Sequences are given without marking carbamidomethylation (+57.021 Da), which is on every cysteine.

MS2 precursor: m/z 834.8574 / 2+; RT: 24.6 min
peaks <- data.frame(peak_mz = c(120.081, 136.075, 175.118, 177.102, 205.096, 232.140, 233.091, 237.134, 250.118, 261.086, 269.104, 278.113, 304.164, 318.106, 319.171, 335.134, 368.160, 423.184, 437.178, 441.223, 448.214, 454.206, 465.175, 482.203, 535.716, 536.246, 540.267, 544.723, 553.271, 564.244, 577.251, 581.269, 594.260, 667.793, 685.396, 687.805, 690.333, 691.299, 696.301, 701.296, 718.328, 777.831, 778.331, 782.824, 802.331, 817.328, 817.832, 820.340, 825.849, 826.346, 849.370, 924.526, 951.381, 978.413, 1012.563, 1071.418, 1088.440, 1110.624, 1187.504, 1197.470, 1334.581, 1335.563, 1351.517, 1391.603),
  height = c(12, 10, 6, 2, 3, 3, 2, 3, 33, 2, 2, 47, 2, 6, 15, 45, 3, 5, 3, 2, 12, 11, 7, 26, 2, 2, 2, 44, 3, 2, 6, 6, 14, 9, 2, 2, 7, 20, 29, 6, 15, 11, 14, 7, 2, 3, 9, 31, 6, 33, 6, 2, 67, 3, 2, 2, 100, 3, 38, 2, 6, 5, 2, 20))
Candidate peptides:
  NYGFVHMENEESGR: 99%
Mods: none; Elemental formula: C70H101N21O25S; Calculated mass: 1667.6998 Da; Share of listed intensity explained: 93%; Bond coverage: 13 of 13; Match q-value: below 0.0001; Protein match: RNA-binding protein lark (NEZAVI_LOCUS15003, A0A9P0MWU7); Species: Nezara viridula
Assignments: 175.118 -> y1, 232.140 -> y2, 319.171 -> y3, 448.214 -> y4, 577.251 -> y5, 691.299 -> y6, 820.340 -> y7, 951.381 -> y8, 1088.440 -> y9, 544.723 -> y9^2+, 1187.504 -> y10, 594.260 -> y10^2+, 1334.581 -> y11, 667.793 -> y11^2+, 1391.603 -> y12, 696.301 -> y12^2+, 777.831 -> y13^2+, 278.113 -> b2, 335.134 -> b3, 482.203 -> b4, 581.269 -> b5, 718.328 -> b6, 849.370 -> b7, 978.413 -> b8, 802.331 -> y7-18, 1071.418 -> y9-17, 535.716 -> y9-18^2+, 261.086 -> b2-17, 318.106 -> b3-17, 465.175 -> b4-17, 564.244 -> b5-17, 701.296 -> b6-17, 250.118 -> a2, 454.206 -> a4, 690.333 -> a6, 825.849 -> prec-18^2+, 826.346 -> prec-17^2+, 177.102 -> internal GF-28, 205.096 -> internal GF, 237.134 -> internal VH, 269.104 -> internal HM, 304.164 -> internal GFV, 368.160 -> internal YGF, 441.223 -> internal GFVH, 120.081 -> F immonium, 136.075 -> Y immonium, 778.331 -> y13^2+ M+1

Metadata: Derived from Nezara viridula. Salivary glands from four mature females dissected, crushed and sonicated in extraction buffer; reduced, alkylated, cleaned up with a 2D Clean-Up Kit, digested in solution with trypsin; LC-MS/MS on Q Exactive Plus, positive ion mode. Recorded for this sample: material: salivary glands; sex and stage: mature female; extract: soluble protein extract, trypsin digest. Cleaved with trypsin. Analysis was carried out on Q Exactive Plus.